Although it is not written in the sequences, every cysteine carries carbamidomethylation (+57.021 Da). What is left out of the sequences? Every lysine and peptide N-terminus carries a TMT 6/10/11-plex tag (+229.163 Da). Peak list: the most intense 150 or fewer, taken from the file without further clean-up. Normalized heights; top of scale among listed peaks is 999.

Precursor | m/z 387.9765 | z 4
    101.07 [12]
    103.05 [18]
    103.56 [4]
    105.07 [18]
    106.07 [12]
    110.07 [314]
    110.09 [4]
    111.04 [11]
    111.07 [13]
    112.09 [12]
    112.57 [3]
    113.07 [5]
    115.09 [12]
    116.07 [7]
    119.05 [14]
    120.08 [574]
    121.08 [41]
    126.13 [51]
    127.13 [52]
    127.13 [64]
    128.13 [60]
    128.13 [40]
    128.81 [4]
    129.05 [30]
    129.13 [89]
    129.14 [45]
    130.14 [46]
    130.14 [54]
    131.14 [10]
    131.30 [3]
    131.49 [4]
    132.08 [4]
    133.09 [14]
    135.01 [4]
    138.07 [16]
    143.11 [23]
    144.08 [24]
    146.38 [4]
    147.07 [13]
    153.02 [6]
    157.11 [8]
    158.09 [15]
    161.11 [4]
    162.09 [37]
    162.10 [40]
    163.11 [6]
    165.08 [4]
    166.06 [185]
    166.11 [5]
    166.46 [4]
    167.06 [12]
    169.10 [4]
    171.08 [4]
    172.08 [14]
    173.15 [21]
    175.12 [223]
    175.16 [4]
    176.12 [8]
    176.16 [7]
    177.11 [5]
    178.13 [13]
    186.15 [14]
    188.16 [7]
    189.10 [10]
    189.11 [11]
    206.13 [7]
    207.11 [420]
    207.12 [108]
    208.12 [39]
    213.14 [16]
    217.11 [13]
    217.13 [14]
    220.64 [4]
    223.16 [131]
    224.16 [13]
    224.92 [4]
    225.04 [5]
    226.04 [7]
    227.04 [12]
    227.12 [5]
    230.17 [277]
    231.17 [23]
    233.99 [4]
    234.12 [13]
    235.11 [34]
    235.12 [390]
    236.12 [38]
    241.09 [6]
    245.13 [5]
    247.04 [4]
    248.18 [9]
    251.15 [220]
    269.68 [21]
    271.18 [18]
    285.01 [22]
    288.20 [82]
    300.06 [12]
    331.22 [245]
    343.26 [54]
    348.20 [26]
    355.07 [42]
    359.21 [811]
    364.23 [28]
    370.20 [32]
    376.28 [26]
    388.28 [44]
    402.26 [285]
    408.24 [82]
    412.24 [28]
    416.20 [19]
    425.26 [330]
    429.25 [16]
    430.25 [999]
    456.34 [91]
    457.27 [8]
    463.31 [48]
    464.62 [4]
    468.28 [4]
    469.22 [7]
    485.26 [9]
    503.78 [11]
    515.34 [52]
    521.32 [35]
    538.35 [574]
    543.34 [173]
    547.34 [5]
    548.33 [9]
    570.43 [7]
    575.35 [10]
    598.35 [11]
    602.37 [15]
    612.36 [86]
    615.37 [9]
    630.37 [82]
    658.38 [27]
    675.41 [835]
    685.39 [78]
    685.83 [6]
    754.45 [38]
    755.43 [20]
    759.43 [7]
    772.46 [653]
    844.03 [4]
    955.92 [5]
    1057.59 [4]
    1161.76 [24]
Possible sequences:
1. EALSFPHLHLR - 99%
Molecular formula: C69[13C]4H114N19[15N]O17; Precursor mass error: -0.4 ppm; Protein's organism: Homo sapiens; Order not shown by the fragments: none
Labelled peaks: imm(H) 110.07, imm(H) 13C 111.07, imm(R-NH3) 112.09, imm(F) 120.08, imm(F) 13C 121.08, tag reporter 126.13, tag reporter 127.13, tag reporter 127.13, tag reporter 128.13, tag reporter 128.13, tag reporter 129.13, tag reporter 129.14, tag reporter 130.14, tag reporter 130.14, tag reporter 131.14, y1-H2O 157.11, y1-NH3 158.09, y1 175.12, y1 13C 176.12, int SF-CO 207.11, int PH-CO 207.12, int SF-CO 13C 208.12, y3++ 213.14, int FP-CO 217.13, int HL-CO 223.16, int HL-CO 13C 224.16, tag ion 230.17, tag ion 13C 231.17, int SF 235.11, int PH 235.12, int PH 13C 236.12, int FP 245.13, int HL 251.15, y4++ 269.68, y2-NH3 271.18, y2 288.20, a1 331.22, int PHL 348.20, b1 359.21, int LHL 364.23, a2 402.26, y3-NH3 408.24, b2-H2O 412.24, y3 425.26, b2 430.25, int SFPH 469.22, int PHLH 485.26, y8++ 503.78, a3 515.34, y4-NH3 521.32, y4 538.35, b3 543.34, int PHLHL 598.35, a4 602.37, b4-H2O 612.36, b4 630.37, y5-NH3 658.38, y5 675.41, y6-NH3 755.43, b5-H2O 759.43, y6 772.46

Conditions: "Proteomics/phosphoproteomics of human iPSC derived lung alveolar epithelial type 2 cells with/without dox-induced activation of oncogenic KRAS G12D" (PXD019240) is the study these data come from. Organism of origin: Homo sapiens. Enzyme used for proteolysis: trypsin. Instrument for these spectra: Q Exactive HF-X. Fragment m/z values are singly charged equivalents where a charge could be assigned, and as recorded otherwise.